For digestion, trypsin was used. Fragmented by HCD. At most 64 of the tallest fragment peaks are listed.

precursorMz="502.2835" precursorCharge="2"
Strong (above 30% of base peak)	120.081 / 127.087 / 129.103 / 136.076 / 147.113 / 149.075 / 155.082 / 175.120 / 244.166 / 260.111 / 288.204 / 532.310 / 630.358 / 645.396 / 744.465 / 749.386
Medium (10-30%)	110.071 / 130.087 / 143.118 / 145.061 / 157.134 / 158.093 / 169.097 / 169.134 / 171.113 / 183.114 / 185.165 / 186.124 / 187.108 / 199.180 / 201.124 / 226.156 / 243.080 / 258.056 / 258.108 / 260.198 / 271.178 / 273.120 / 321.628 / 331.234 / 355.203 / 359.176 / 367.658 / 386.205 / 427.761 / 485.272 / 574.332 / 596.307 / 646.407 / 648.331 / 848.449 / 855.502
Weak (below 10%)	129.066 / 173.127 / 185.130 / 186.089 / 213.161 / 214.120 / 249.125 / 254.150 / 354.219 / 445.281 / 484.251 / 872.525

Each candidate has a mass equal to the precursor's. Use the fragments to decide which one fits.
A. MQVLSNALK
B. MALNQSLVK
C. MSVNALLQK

A = MQVLSNALK. Matching b and y ions: 9 for A, 2 for B and 2 for C.

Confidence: 0.99
Assigned peaks:
ion	m/z
y1 +K	147.113
y2 +L	260.198
y3 +A	331.234
y4 +N	445.281
y5 +S	532.310
y6 +L	645.396
y7 +V	744.465
y8 +Q	872.525
b3 +MQV	359.176
y1-H2O	129.103
y1-NH3	130.087
y8-NH3	855.502
y8-H2O 2+	427.761
b2-NH3	243.080
int(SNA)	273.120
int(LSNA)	386.205